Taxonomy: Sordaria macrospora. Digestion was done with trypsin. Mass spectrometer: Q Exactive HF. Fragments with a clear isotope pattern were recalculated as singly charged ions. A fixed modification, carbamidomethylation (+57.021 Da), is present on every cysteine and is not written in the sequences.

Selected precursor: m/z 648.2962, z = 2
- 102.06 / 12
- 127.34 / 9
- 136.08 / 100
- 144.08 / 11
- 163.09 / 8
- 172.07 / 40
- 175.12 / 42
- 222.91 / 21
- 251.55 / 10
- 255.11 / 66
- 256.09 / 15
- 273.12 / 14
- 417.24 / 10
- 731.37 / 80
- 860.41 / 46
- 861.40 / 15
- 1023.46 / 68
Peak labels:
y1 +R	175.12
y3 +LE	417.24
y6 +GQE	731.37
y7 +E	860.41
y8 +Y	1023.46
b2 +NG	172.07
b3 +T	273.12
b3-H2O	255.11
b3-NH3	256.09
a2	144.08
Imm-E	102.06
Imm-Y	136.08
Potential peptides: {"NGTYEGQELER": "99%"}
Elemental formula: C53H82N16O22
Monoisotopic mass: 1294.5790 Da
Error: -0.9 ppm
Matched intensity: 89%
Cleavages seen: 6 of 10
Measured neutral mass: 1294.578 Da
Residues whose order the peaks leave open: N1-G2, G6-E8, L9-E10